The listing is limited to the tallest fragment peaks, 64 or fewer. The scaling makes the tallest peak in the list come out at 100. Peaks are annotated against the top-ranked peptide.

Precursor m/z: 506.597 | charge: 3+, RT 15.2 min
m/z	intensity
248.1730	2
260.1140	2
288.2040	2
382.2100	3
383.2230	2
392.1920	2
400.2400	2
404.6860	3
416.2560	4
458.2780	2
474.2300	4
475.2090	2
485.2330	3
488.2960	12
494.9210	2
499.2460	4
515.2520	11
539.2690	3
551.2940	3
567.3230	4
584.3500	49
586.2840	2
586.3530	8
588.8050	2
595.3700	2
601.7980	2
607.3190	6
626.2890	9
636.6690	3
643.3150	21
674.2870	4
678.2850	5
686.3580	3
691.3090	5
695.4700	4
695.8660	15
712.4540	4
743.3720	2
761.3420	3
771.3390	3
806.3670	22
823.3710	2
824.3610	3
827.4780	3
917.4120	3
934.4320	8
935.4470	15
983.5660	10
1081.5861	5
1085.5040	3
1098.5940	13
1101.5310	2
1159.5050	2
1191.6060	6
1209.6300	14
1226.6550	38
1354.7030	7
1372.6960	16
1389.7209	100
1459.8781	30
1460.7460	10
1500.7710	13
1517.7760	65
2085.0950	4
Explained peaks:
y2 288.20
y3 416.26
y5 584.35
y6 712.45
y7 827.48
y8 983.57
y9 1098.59
y10 1226.66
y11 1389.72
y12 1460.75
b6 691.31
b8 934.43
y5-NH3 567.32
y9-NH3 1081.59
y10-NH3 1209.63
y11-NH3 1372.70
y11-H2O++ 686.36
b6-NH3 674.29
b8-NH3 917.41
b10-NH3 1085.50
prec 1517.78
int DRDK 515.25
Sequence: GAYQDRDKPAQIR, 0.99
Modifications: none; Explained intensity: 61%; From protein: T-complex protein 1 subunit delta (CCT4, P50991); Location: 22-34; Neutral mass: 1516.769 Da; Order not fixed by the main ion series: P9-A10, I12-R13

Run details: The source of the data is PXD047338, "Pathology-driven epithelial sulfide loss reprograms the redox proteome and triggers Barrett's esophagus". Species of origin: Homo sapiens. Recorded for this sample: material: esophageal biopsy. Digestion was done with trypsin. Instrument for these spectra: timsTOF Pro 2.